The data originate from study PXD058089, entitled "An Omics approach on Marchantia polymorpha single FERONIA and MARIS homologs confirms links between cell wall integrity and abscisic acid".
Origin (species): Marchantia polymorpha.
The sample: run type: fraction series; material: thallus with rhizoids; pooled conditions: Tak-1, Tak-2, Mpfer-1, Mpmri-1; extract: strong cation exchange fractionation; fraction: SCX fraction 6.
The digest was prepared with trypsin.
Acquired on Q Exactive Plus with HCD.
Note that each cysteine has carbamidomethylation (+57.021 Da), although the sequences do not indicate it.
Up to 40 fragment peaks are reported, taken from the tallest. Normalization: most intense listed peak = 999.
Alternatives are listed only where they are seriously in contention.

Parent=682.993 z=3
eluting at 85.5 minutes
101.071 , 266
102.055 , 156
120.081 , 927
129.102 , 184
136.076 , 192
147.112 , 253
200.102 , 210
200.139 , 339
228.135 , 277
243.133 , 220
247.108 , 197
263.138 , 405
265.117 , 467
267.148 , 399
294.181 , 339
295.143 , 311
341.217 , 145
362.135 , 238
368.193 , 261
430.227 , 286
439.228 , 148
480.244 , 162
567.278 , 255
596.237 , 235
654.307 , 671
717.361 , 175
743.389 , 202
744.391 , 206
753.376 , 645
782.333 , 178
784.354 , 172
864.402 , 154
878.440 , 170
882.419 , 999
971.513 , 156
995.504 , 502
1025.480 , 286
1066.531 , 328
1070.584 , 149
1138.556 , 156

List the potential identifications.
{"EYSFSPAAQAIEVSSGEFK": 0.99}

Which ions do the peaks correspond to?
- immonium Q, 101.071
- a1, 102.055
- immonium F, 120.081
- y1-18, 129.102
- immonium Y, 136.076
- y1, 147.112
- internal-AQ, 200.102
- internal-IE, 243.133
- a2, 265.117
- y2, 294.181
- b3-18, 362.135
- internal-PAAQ, 368.193
- internal-PAAQA, 439.228
- y4, 480.244
- y5, 567.278
- b5-18, 596.237
- y6, 654.307
- y14^2, 717.361
- y7, 753.376
- b7, 782.333
- y8-18, 864.402
- y8, 882.419
- y9, 995.504
- y10, 1066.531